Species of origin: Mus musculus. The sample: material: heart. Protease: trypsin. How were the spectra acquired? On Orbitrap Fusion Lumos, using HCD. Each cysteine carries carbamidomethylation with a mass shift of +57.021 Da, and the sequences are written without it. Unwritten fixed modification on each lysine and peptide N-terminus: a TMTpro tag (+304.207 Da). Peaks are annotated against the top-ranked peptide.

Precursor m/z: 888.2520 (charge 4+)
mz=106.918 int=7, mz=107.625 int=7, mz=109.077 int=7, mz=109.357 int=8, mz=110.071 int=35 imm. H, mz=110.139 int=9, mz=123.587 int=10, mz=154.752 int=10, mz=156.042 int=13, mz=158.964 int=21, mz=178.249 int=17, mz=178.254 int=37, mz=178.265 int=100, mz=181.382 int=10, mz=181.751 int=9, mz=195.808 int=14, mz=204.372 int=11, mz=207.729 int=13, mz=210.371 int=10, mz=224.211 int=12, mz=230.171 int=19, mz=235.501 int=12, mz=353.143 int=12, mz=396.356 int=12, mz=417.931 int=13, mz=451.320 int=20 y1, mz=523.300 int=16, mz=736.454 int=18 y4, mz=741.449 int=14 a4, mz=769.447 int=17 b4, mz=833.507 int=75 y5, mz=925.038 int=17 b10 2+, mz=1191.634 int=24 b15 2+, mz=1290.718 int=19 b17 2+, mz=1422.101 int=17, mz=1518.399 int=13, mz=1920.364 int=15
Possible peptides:
1. TYTVYLELEKDFAAEVVHPGDLK | 90%
PTMs: only the fixed ones | Formula: C146[13C]21H260N30[15N]6O47 | Backbone bonds with an ion: 7 of 22 | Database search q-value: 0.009 | Organism: Mus musculus | Observed mass: 3548.979 Da | Order not shown by the fragments: T1-V4, Y5-K10, D11-E15, G20-L22